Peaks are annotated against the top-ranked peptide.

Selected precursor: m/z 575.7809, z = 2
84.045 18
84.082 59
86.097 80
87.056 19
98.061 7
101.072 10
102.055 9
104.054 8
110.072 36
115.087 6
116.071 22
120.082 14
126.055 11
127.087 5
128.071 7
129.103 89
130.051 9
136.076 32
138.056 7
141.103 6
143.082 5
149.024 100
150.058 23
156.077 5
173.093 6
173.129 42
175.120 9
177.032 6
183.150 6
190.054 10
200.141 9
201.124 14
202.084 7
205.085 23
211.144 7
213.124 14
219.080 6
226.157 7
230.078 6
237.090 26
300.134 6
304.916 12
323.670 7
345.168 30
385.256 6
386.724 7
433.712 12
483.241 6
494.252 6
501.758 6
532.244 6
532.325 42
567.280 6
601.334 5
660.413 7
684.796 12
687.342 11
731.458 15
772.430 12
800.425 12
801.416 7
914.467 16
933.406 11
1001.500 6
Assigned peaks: 150.06 y1 +M, 237.09 y2 +S, 201.12 b2 +SL, 687.34 b6, 800.43 b7 +L, 914.47 b8 +N, 1001.50 b9 +S, 219.08 y2-H2O, 933.41 y8-NH3, 173.13 a2, 772.43 a7, 84.05 immonium E-H2O, 86.10 immonium L/I, 87.06 immonium N, 102.06 immonium E, 104.05 immonium M
Likeliest peptide: SLSRENLNSM
Match probability: 99%
Formula: C45H79N15O18S | Monoisotopic mass: 1149.5448 Da | Intensity explained: 30% | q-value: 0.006 | From protein: Apolipophorin (HERILL_LOCUS16349, A0A7R8V9P1) | Observed mass: 1149.547 Da | Stretches of unproven order: S1-L2, S3-N6

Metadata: Sample from Hermetia illucens. Recorded for this sample: material: whole larvae; time: fifth-instar larvae, 24 h after challenge; treatment: untreated control; extract: 8 M urea lysate, ultrafiltration filtrate (peptides). Undigested sample; no protease applied. Acquisition details: instrument Q Exactive HF-X, fragmentation HCD.